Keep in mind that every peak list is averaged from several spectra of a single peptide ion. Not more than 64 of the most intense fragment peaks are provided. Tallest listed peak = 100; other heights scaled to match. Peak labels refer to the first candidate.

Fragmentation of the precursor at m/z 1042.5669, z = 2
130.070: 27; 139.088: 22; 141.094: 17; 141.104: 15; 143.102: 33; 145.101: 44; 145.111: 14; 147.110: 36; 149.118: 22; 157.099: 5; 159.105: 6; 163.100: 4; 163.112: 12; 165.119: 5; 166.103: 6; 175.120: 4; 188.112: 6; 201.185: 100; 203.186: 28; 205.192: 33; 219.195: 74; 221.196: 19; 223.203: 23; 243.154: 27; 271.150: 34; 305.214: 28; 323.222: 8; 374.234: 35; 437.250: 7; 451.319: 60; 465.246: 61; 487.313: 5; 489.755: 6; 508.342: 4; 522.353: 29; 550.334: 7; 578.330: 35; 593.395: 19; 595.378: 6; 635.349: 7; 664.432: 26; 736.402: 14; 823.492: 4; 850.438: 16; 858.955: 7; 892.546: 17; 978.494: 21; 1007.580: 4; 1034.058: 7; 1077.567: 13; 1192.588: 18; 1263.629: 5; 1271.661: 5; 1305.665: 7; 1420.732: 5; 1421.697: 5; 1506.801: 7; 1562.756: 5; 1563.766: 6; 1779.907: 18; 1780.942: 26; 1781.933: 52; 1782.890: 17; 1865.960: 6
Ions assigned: 451.319 y1 +K(itraq8), 522.353 y2 +A, 593.395 y3 +A, 664.432 y4 +A, 892.546 y6 +LD, 1007.580 y7 +D, 1506.801 y12, 465.246 b1 +(itraq8)-C(cam), 578.330 b2 +I, 635.349 b3 +G, 736.402 b4 +T, 850.438 b5 +N, 978.494 b6 +Q, 1077.567 b7 +V, 1192.588 b8 +D, 1305.665 b9 +L, 1420.732 b10 +D, 1562.756 b12 +AA, 437.250 a1, 550.334 a2, 1034.058 p-NH3^2+, 305.214 intact tag, 1563.766 b12 13C
Likeliest peptide: (itraq8)-C(cam)IGTNQVDLDAAAK(itraq8)
Probability: 99%
Lower-ranked matches: nothing close
Calculated monoisotopic mass: 2083.1193 Da
Cleavages seen: 13 of 13
Residues whose order the peaks leave open: none

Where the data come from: The sample was sourced from Escherichia coli. Note that fragmentation was by HCD.